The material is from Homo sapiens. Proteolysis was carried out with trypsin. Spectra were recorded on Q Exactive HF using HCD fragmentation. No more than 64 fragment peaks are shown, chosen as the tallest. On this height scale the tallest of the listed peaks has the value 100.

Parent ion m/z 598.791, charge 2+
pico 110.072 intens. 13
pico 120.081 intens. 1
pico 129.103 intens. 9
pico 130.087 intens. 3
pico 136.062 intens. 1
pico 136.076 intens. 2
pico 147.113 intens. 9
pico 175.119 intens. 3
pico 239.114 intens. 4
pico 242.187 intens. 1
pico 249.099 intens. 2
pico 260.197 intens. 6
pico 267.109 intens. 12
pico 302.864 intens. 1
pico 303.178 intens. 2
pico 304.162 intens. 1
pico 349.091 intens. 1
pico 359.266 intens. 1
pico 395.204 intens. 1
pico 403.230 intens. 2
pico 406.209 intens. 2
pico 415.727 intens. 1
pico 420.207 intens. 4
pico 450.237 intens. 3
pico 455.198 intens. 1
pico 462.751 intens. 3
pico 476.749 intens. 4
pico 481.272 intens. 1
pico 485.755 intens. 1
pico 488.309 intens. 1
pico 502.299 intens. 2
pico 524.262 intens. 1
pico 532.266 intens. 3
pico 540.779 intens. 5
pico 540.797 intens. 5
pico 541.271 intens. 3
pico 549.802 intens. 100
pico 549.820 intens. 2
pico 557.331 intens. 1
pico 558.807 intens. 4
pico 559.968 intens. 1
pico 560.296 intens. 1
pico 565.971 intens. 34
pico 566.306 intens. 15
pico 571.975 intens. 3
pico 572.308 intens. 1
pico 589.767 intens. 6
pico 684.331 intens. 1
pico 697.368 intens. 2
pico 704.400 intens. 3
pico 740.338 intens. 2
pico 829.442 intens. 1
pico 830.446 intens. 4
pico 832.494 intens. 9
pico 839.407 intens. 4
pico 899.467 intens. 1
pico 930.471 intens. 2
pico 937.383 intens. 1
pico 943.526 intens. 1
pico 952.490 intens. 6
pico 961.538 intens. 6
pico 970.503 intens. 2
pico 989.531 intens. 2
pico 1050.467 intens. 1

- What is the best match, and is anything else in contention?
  {"HEKFS[Phospho]EVLK": "almost certain, 99%"}

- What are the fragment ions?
  549.802 -> precursor-H3PO4(2+) | 110.072 -> immonium H | 267.109 -> b2 | 129.103 -> y1-H2O | 147.113 -> y1 | 832.494 -> y7-H3PO4 | 961.538 -> y8-H3PO4 | 952.490 -> b8-H3PO4 | 260.197 -> y2 | 839.407 -> b7-H3PO4 | 476.749 -> b8-H3PO4(2+) | 420.207 -> b7-H3PO4(2+) | 239.114 -> a2 | 704.400 -> y6-H3PO4 | 130.087 -> y1-NH3 | 930.471 -> y7 | 249.099 -> b2-H2O | 740.338 -> b6-H3PO4 | 1050.467 -> b8 | 524.262 -> b4-H2O | 242.187 -> y2-H2O | 395.204 -> b3 | 557.331 -> y5-H3PO4 | 481.272 -> y8-H3PO4(2+) | 120.081 -> immonium F | 937.383 -> b7 | 359.266 -> y3 | 488.309 -> y4

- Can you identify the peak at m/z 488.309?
  The peak at m/z 488.309 is the ion y4, which here means the last 4 residues (EVLK), charge 1+.

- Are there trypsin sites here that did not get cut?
  1, located after K3.

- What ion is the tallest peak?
  m/z 549.802: precursor-H3PO4(2+), the whole peptide after loss of phosphoric acid.